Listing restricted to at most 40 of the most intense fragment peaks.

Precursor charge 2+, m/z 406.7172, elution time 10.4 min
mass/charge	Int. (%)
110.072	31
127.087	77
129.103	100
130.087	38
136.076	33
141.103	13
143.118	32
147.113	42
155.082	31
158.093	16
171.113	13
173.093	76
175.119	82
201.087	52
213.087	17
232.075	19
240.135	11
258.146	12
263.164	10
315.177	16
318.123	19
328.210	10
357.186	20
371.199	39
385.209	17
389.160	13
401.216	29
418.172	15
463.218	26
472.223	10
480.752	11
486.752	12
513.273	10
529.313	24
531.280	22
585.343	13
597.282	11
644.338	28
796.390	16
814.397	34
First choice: APDKPER (prob. 99%)
Elemental formula: C34H57N11O12; Error: +1.3 ppm; Backbone bonds with an ion: 5 of 6; Source protein: Dedicator of cytokinesis protein 4 (DOCK4, Q8N1I0); Location: 249-255; Organism: Homo sapiens; Observed mass: 811.420 Da; Order not fixed by the main ion series: P5-E6
What each peak is: 141.10 is a2; 158.09 is y1-17; 175.12 is y1; 371.20 is y6^2; 401.22 is y3; 529.31 is y4; 644.34 is y5

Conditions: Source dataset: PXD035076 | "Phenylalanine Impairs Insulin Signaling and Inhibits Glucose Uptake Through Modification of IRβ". The analysed material came from Homo sapiens. The study asks whether phenylalanine impairs insulin signalling by modifying the insulin receptor. FLAG-tagged insulin receptor was expressed in HepG2 cells grown without or with methyl-phenylalanine, immunoprecipitated and analysed by LC-MS/MS to detect phenylalanylation of lysine 1057/1079 of the receptor beta chain. Sample conditions: strain: HepG2; material: cells; genotype: ectopic expression of FLAG-tagged insulin receptor; extract: anti-FLAG immunoprecipitation of insulin receptor, on-bead trypsin digest. For digestion, trypsin was used. The instrument was Orbitrap Fusion Lumos, and the fragmentation method was HCD.